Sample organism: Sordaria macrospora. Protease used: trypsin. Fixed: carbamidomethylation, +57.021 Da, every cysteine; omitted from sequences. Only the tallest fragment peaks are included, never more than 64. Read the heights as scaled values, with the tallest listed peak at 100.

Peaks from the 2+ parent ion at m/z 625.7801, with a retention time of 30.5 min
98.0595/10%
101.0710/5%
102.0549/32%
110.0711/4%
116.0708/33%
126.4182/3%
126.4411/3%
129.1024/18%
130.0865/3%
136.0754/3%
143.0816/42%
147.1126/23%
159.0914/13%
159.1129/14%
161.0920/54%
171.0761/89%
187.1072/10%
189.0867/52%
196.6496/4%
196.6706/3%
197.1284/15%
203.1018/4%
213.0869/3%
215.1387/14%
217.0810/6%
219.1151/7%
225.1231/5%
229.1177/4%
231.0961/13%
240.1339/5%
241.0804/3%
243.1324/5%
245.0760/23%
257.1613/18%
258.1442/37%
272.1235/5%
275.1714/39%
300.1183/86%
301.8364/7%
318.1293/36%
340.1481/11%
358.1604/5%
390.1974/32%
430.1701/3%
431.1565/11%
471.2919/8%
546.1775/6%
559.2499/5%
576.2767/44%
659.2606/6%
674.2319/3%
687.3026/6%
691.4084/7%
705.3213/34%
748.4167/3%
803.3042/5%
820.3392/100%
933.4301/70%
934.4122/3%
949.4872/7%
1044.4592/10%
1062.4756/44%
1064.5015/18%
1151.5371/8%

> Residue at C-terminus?
Lysine (K)

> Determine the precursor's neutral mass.
Evaluating 2 × (m/z − 1.00728) gives 1249.546 Da.

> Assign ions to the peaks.
imm(Q) 101.0710; imm(E) 102.0549; y1-H2O 129.1024; y1-NH3 130.0865; y1 147.1126; imm(W) 159.0914; a2 161.0920; b2-H2O 171.0761; b2 189.0867; internal TE-CO 203.1018; internal TE-H2O 213.0869; internal EI-CO 215.1387; internal DE-CO 217.0810; internal EI-H2O 225.1231; internal ID 229.1177; internal TE 231.0961; internal EI 243.1324; internal DE 245.0760; y2-H2O 257.1613; y2-NH3 258.1442; y2 275.1714; b3-H2O 300.1183; b3 318.1293; internal EID-H2O 340.1481; internal EID 358.1604; y3 390.1974; internal WDQ 430.1701; internal DEW 431.1565; y4-NH3 559.2499; y4 576.2767; y5-H2O 687.3026; y5 705.3213; y6 820.3392; y7 933.4301; y8-H2O 1044.4592; y8 1062.4756

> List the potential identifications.
STEIDEWDQK - confident